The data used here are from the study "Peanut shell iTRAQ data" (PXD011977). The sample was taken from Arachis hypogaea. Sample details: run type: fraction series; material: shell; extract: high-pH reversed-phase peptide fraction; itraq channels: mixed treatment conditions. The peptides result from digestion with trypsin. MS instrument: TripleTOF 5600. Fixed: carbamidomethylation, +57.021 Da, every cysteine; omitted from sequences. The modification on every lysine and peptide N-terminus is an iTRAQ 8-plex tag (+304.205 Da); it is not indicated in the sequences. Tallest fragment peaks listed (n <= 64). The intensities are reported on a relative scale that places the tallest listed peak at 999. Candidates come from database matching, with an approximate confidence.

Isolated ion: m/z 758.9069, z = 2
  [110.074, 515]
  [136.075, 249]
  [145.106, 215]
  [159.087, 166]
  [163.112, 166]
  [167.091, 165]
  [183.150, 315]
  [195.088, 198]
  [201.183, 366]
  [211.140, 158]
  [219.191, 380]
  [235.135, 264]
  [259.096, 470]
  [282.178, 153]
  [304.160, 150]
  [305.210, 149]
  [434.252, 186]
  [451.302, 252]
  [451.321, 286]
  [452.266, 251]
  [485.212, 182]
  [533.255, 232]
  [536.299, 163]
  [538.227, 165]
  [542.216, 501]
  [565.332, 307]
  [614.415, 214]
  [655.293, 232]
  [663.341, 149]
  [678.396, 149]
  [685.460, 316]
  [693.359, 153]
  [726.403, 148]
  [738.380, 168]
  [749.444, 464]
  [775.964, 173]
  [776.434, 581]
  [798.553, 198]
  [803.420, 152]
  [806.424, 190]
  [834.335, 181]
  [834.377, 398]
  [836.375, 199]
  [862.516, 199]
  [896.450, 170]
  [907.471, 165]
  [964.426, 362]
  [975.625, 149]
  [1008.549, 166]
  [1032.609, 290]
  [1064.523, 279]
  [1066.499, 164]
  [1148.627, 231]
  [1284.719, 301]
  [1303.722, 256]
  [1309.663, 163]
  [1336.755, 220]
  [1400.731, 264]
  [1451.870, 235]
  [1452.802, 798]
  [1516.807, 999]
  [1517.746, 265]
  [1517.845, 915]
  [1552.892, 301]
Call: M[+15.9949]LLAILGHDDV
ID confidence: 0.90
Modified residues: oxidation on M1
Elemental formula: C60[13C]7H113N16[15N]O20S
Calculated mass: 1515.8274 Da
Precursor mass error: -18.5 ppm
Explained intensity: 17%
Cleavages seen: 5 of 10
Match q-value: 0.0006
Neutral mass: 1515.799 Da
Residues whose order the peaks leave open: M1-L2, L3-A4, G7-D9, D10-V11
Ions assigned:
542.216  y5
655.293  y6
565.332  b2
749.444  b4
862.516  b5
975.625  b6
1284.719  b9
614.415  b3-64
110.074  imm(H)
305.210  whole tag